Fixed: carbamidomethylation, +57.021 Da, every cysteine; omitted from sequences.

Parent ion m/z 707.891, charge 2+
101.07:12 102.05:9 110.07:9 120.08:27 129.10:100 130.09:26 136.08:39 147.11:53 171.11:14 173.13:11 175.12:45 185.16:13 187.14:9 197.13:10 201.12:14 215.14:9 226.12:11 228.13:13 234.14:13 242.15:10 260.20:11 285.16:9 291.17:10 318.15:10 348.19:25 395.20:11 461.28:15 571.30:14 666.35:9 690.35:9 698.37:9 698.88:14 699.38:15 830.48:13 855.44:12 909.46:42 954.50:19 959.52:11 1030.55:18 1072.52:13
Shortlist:
#1 GIGITEFHVLNSK	confident, 99%
Modified residues: none | Molecular formula: C64H103N17O19 | Calculated mass: 1413.7616 Da | Bonds covered: 7 of 12 | Taxon: Homo sapiens | Measured neutral mass: 1413.767 Da
Identified fragments:
102.05 → immonium E
110.07 → immonium H
120.08 → immonium F
129.10 → y1-H2O
130.09 → y1-NH3
147.11 → y1
171.11 → b2
228.13 → b3
234.14 → y2
348.19 → y3
461.28 → y4
698.88 → precursor-H2O²⁺
699.38 → precursor-H2O²⁺ iso1
855.44 → b8
954.50 → b9

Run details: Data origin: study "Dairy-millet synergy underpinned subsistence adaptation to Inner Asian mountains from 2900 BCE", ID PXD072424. The biological material was derived from Homo sapiens. Recorded for this sample: material: dental calculus; extract: EDTA demineralization, FASP tryptic digest. Protease used: trypsin. Mass spectrometer: Q Exactive HF.